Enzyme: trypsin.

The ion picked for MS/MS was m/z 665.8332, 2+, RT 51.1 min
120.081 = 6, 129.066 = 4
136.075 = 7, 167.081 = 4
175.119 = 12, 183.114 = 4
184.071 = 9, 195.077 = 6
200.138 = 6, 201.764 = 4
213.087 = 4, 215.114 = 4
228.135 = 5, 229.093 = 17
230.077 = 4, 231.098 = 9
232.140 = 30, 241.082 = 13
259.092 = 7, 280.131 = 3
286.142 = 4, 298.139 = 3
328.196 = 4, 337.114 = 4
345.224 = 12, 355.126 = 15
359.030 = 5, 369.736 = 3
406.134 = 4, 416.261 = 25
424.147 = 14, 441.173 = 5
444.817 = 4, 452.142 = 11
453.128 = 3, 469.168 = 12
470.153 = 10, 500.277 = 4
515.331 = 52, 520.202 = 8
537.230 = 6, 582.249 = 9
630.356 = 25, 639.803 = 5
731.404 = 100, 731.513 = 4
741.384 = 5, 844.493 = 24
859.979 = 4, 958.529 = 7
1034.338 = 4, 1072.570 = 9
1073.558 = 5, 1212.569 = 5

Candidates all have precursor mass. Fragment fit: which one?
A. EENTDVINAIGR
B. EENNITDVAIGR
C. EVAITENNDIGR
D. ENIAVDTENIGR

B, which is EENNITDVAIGR.

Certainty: 0.99
Annotation: 175.12 [y1], 200.14 [internal NI-CO], 215.11 [y2-NH3], 228.14 [internal NI], 229.09 [internal NN], 231.10 [a2], 232.14 [y2], 241.08 [b2-H2O], 259.09 [b2], 286.14 [internal DVA], 328.20 [y3-NH3], 345.22 [y3], 355.13 [b3-H2O], 416.26 [y4], 469.17 [b4-H2O], 470.15 [b4-NH3], 515.33 [y5], 582.25 [b5-H2O], 630.36 [y6], 731.40 [y7], 844.49 [y8], 958.53 [y9], 1072.57 [y10]